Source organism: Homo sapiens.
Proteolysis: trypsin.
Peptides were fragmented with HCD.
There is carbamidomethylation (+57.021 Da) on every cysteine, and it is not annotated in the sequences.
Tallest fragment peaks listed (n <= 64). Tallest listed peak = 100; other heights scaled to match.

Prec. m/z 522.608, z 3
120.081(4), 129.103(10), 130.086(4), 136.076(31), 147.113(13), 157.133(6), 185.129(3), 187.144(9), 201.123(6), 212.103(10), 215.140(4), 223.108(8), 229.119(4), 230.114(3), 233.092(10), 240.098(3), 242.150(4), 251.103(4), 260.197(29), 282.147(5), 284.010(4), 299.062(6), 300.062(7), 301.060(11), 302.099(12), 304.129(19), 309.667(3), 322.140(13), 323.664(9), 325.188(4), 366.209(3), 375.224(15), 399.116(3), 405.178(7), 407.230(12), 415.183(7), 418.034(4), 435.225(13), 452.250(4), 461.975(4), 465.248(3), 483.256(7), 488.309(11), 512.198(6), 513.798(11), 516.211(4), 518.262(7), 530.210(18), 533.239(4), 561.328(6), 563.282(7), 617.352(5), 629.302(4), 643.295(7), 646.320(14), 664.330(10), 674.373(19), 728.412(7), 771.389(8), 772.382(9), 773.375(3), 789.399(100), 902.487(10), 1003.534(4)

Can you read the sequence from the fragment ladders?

Precursor m/z 522.608, charge 3+, neutral mass 1564.802 Da.

y series | from C-terminus | start H2O + H+ (19.018):
y1 147.113: +128.095 = K
y2 260.197: +113.084 = L/I
y3 375.224: +115.027 = D
y4 488.309: +113.085 = L/I
y5 617.352: +129.043 = E
y6 674.373: +57.021 = G
y7 789.399: +115.026 = D
y8 902.487: +113.088 = L/I
y9 1003.534: +101.047 = T
Delta (MH+ - last y): 562.28 = residues left unassigned

b ladder from the N-terminus, baseline proton = 1.007:
b2 251.103: +250.096 = a gap that may be S + Y (this step gives no order)
b3 322.140: +71.037 = A
b4 435.225: +113.085 = L/I
b5 563.282: +128.057 = Q
b6 664.330: +101.048 = T

These singly charged ions give only part of the sequence: {250.096}ALQTLDGELDLK. Each L may be isoleucine.

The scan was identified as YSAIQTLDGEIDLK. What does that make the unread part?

Gap 250.096 -> YS (250.095)
Whole peptide: calculated 1564.798 Da, measured 1564.802.

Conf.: secure, 99%
Marked peaks:
147.113  y1
260.197  y2
375.224  y3
488.309  y4
617.352  y5
674.373  y6
789.399  y7
902.487  y8
1003.534  y9
251.103  b2
322.140  b3
435.225  b4
563.282  b5
664.330  b6
129.103  y1-H2O
130.086  y1-NH3
771.389  y7-H2O
233.092  b2-H2O
304.129  b3-H2O
646.320  b6-H2O
223.108  a2
407.230  a4
157.133  internal AI-CO
185.129  internal AI
187.144  internal TL-CO
201.123  internal LD-CO
212.103  internal QT-H2O
215.140  internal TL
229.119  internal LD
230.114  internal QT
242.150  internal IQ
302.099  internal DGE
415.183  internal LDGE
136.076  Y immonium